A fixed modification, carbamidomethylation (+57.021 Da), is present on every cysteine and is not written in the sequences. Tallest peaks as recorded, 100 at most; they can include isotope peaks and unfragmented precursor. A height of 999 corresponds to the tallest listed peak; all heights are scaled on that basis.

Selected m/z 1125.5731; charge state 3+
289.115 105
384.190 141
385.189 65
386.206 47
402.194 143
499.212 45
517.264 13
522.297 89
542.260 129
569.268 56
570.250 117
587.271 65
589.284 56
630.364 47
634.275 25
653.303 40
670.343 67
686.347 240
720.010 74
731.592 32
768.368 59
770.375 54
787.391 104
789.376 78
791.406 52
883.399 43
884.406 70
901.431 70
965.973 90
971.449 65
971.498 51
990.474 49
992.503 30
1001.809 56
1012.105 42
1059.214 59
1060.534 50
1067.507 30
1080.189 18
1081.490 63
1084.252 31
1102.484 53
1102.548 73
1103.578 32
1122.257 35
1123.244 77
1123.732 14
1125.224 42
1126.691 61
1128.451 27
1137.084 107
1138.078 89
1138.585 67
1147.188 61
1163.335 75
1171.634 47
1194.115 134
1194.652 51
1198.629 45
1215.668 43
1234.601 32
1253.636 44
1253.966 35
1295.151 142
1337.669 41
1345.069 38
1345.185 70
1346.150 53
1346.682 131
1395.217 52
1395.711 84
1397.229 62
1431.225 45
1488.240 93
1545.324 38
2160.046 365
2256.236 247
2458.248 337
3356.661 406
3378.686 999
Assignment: SNSLNAVTMAILQTSGSNANDIEIGVNKEVER
Match probability: 0.90
Chemical formula: C139H236N42O53S | Precursor error: +5.7 ppm | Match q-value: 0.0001
Ion assignments:
289.115  b3
384.190  b4-18
386.206  y3-17
402.194  b4
499.212  b5-17
522.297  y9^2
569.268  b6-18
570.250  b6-17
587.271  b6
686.347  b7
770.375  b8-17
787.391  b8
965.973  y18^2
971.449  b10-18
1102.548  b11
1137.084  y21^2
1198.629  b12-17
1345.185  y25^2
2160.046  y20

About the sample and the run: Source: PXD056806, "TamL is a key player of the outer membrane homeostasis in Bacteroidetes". This sample is of Flavobacterium johnsoniae origin. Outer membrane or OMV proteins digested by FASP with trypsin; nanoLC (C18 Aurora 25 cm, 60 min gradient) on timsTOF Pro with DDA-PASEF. The sample: medium: CYE medium. The digestion used trypsin. MS/MS acquired on timsTOF Pro.